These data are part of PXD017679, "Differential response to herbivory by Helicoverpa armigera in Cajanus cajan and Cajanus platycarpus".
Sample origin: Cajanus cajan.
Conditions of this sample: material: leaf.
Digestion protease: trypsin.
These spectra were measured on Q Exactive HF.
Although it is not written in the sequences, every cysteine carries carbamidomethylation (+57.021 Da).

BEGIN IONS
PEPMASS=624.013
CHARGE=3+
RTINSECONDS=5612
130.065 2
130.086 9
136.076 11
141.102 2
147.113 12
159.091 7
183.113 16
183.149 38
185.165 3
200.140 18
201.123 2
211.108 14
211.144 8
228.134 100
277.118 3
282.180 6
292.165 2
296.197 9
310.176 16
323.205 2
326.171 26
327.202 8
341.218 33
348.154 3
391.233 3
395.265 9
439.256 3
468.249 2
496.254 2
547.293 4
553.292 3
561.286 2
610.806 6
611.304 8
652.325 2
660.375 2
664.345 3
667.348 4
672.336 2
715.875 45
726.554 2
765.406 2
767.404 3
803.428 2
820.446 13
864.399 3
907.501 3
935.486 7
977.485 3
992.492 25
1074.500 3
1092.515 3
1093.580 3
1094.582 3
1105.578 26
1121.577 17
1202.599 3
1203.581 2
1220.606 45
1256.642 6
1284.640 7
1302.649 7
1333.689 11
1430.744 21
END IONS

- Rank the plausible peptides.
  INLVPIDLGDRPAWYK
Probability: 0.99
Lower-ranked matches: n/a

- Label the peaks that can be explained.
  130.086 (y1-17), 136.076 (immonium Y), 147.113 (y1), 159.091 (immonium W), 183.149 (internal PI-28), 200.140 (a2), 211.108 (b2-17), 211.144 (internal PI), 228.134 (b2), 292.165 (y2-18), 310.176 (y2), 323.205 (b3-18), 326.171 (internal PID), 327.202 (internal NLV), 341.218 (b3), 439.256 (internal PIDL), 496.254 (y3), 553.292 (y9(2+)), 610.806 (y10(2+)), 611.304 (internal PIDLGD), 664.345 (y5), 667.348 (y11(2+)), 715.875 (y12(2+)), 765.406 (y13(2+)), 820.446 (y6), 992.492 (y8), 1105.578 (y9), 1202.599 (y10-18), 1203.581 (y10-17), 1220.606 (y10), 1333.689 (y11), 1430.744 (y12)